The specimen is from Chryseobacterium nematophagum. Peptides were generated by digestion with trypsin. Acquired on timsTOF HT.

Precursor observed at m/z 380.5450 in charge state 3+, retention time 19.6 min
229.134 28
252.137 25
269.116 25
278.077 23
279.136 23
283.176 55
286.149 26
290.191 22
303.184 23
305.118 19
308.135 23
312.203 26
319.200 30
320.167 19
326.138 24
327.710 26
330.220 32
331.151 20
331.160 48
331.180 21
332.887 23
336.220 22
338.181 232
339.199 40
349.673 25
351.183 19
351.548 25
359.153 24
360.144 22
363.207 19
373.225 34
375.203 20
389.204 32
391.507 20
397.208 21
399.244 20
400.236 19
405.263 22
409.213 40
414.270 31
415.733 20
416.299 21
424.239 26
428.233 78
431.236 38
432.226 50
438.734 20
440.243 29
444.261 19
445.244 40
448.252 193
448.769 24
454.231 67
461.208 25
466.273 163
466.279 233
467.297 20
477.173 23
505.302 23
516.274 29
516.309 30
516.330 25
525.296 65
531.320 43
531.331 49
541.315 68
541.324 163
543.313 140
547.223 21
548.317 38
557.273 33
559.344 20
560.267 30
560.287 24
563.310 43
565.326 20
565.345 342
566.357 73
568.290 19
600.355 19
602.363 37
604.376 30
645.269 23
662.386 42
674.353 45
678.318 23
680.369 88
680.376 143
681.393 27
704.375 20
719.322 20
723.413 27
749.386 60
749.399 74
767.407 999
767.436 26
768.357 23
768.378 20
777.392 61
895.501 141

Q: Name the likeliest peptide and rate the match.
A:
  MLKSDVKYR (99%)

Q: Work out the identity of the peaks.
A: {"338.181": "y2", "466.279": "y3", "565.345": "y4", "283.176": "y4(2+)", "680.376": "y5", "767.407": "y6", "895.501": "y7", "448.252": "y7(2+)", "373.225": "b3", "674.353": "b6", "548.317": "y4-17", "749.399": "y6-18", "375.203": "y6-18(2+)", "557.273": "b5-18", "279.136": "b5-18(2+)", "331.160": "internal KSD"}